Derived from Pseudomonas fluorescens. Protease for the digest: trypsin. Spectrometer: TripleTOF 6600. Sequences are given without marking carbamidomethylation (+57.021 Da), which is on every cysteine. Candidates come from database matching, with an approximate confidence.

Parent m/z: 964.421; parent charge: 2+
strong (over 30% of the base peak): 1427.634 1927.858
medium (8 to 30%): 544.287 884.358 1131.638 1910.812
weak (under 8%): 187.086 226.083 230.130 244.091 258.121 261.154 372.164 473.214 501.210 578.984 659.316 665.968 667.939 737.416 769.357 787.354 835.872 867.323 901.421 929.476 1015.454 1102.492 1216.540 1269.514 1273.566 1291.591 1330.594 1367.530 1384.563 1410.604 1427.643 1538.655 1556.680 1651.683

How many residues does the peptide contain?
The peptide has 18 residues.

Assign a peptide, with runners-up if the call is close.
AWNEPGGNSNNQDPWGGK [almost certain]

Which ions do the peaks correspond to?
y(3) 261.154
y(5) 544.287
y(6) 659.316
y(8) 901.421
y(9) 1015.454
y(10) 1102.492
y(11) 1216.540
y(12) 1273.566
y(13) 1330.594
y(14) 1427.634
y(15) 1556.680
y(16)^2 835.872
b(2) 258.121
b(3) 372.164
b(4) 501.210
b(12) 1269.514
b(13) 1384.563
y(7)-H2O 769.357
y(14)-NH3 1410.604
y(15)-H2O 1538.655
b(13)-NH3 1367.530
a(2) 230.130
a(4) 473.214

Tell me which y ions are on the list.
y3, y5, y6, y8, y9, y10, y11, y12, y13, y14, y15 and y16.

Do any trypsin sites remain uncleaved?
None present.

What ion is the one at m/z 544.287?
The annotation at m/z 544.287 is y(5), which stands for the last 5 residues (PWGGK), charge 1+.

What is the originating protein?
Protein HflK (RL74_09240, A0A0D0NKP7), residues 2 to 19 (not unique: other genes encoding it, 15).